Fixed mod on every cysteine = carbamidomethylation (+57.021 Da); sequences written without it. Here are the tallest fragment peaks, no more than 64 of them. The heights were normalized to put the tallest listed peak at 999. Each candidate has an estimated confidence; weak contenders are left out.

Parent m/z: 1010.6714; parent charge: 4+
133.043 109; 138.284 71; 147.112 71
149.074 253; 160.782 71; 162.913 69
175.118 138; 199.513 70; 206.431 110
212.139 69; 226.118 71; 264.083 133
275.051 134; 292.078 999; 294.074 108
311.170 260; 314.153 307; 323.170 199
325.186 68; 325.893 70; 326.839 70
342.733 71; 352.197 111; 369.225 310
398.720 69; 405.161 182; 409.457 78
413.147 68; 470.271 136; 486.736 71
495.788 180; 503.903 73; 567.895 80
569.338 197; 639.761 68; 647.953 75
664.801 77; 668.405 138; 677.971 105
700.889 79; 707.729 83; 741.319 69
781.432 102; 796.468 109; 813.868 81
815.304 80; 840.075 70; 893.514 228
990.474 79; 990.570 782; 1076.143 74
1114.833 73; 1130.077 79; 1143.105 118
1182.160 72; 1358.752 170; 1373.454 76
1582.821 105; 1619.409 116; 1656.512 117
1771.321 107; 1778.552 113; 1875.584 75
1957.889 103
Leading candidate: MCIPASFHCDEESDCPDRSDEFGCM(ox)PPQVVTPPR
Reliability: strong, 90%
PTMs: oxidation on M25 | Formula: C166H251N47O59S6 | Share of listed intensity explained: 47% | Backbone bonds with an ion: 10 of 33 | Protein: Basement membrane-specific heparan sulfate proteoglycan core protein (HSPG2, P98160) | Protein's organism: Homo sapiens | Order not fixed by the main ion series: M1-C2, P4-M25
Fragment ions:
133.043 → immonium C(cam)
175.118 → y1
226.118 → internal PQ
264.083 → a2
292.078 → b2
323.170 → internal PPQ
325.186 → internal PQV
352.197 → y3-NH3
369.225 → y3
405.161 → b3
470.271 → y4
495.788 → y9++
569.338 → y5
668.405 → y6
796.468 → y7
893.514 → y8
990.570 → y9

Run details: Derived from Homo sapiens. Experimental condition: clinical group: histologically normal; time: adult; material: rectum; extract: basic reversed-phase peptide fractionation; method: basic reversed-phase fractionation, LTQ Orbitrap Elite; fraction: 08. Fragmentation was carried out by HCD.